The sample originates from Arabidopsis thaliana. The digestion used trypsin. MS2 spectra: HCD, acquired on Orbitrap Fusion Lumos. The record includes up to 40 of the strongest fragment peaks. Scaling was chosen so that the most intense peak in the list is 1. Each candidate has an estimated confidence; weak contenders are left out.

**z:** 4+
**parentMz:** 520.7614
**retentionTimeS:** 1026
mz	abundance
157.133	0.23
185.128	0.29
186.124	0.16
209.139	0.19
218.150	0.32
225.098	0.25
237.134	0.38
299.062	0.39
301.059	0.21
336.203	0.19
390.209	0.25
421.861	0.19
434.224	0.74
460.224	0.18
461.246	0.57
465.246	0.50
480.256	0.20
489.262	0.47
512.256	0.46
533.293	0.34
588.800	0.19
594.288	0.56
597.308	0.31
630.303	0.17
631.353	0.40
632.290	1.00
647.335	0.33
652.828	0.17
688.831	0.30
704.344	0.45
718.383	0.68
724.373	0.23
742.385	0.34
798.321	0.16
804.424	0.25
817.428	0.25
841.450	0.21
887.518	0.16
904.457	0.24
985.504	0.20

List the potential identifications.
HVVEEPLKDEQENVSEAK - near certain, 99%

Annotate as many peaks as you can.
a2 = 209.139, y2 = 218.150, b2 = 237.134, b3 = 336.203, y4 = 434.224, b4 = 465.246, y5 = 533.293, b10 2+ = 588.800, b5 = 594.288, y6-NH3 = 630.303, y6 = 647.335, b11 2+ = 652.828, b7 = 804.424

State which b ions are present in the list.
b2, b3, b4, b5, b7, b10 and b11.

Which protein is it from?
Neurofilament protein-like protein (At3g05900, F4J9K9), residues 528 to 545; it is shared, with other genes numbering 2.